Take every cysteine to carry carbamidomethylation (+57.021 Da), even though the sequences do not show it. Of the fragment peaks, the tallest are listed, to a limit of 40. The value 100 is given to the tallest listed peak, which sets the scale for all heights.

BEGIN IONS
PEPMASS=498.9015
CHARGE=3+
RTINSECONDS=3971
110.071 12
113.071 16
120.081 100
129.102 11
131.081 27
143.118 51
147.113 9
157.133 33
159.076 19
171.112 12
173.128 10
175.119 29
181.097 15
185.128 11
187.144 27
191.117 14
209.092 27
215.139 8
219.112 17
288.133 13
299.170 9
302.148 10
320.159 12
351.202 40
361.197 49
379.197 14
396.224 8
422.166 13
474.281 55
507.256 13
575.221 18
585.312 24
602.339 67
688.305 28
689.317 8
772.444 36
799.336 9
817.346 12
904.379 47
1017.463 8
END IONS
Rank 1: GTFATLSELH(ox)CDK (prob. 90%)
PTMs: oxidation on H10; Calculated monoisotopic mass: 1493.6820 Da; Error: +0.4 ppm; Intensity explained: 37%; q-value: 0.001; Protein: Hemoglobin subunit beta (HBB, P68871); Location: 84-96; Protein's organism: Homo sapiens; Observed mass: 1493.683 Da; Stretches of unproven order: G1-T2, F3-T5, C11-D12
Fragment assignments: Imm-H at 110.071, Imm-F at 120.081, y1-18 at 129.102, a2 at 131.081, y1 at 147.113, b2 at 159.076, b3-18 at 288.133, int TFA-18 at 302.148, int TFA at 320.159, y3 at 422.166, y4 at 575.221, y5 at 688.305, y6-18 at 799.336, y6 at 817.346, y7 at 904.379, y8 at 1017.463

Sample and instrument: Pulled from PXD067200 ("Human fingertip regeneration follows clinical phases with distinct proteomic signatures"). The sample under study is from Homo sapiens. Experimental condition: material: wound fluid; clinical group: fingertip amputation wound; treatment: silicone finger cap. The sample was digested using trypsin. Note that the instrument was Q Exactive HF.